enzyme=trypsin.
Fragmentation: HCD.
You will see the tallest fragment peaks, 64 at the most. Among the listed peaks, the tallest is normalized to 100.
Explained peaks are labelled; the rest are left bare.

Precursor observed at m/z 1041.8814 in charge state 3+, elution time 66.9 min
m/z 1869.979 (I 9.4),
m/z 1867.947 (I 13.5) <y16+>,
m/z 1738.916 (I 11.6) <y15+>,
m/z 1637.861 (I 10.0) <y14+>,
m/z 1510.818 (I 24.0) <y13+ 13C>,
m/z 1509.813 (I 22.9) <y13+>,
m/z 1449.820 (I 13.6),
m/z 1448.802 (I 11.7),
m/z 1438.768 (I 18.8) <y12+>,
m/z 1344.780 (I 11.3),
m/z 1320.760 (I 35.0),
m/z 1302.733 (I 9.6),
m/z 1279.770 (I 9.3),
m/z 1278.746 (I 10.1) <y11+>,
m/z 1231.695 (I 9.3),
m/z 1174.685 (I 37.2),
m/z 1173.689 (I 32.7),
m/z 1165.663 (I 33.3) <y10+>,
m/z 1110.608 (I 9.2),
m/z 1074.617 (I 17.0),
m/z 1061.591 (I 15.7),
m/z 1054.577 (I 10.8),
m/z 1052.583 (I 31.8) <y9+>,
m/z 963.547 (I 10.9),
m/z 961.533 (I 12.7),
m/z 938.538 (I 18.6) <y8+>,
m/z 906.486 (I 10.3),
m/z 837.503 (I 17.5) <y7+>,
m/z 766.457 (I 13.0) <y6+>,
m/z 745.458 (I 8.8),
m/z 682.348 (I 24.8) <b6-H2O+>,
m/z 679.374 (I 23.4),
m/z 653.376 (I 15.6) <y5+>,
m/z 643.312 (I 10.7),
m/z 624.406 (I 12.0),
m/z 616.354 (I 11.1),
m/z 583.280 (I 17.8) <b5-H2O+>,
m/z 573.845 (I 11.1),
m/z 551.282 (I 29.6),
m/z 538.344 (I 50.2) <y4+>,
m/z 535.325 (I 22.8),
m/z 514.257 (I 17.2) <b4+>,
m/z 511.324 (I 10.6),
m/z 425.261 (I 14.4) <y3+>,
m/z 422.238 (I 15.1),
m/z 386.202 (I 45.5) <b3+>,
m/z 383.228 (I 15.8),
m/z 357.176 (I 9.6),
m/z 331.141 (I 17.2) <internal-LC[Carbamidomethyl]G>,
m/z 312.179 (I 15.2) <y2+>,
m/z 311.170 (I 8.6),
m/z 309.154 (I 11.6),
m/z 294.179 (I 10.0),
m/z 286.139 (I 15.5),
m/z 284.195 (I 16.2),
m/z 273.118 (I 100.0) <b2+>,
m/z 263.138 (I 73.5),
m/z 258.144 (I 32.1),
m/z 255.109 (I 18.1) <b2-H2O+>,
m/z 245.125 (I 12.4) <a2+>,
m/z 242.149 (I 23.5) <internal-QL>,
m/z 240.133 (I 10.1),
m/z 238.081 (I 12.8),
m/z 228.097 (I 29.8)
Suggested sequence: [Carbamidomethyl]-SQLQSVLLC[Carbamidomethyl]GIETQAC[Carbamidomethyl]ILNTALDLLHR
Estimated probability: 75%
Could also be: another sequence or form, probability 25%
Precursor neutral mass: 3122.622 Da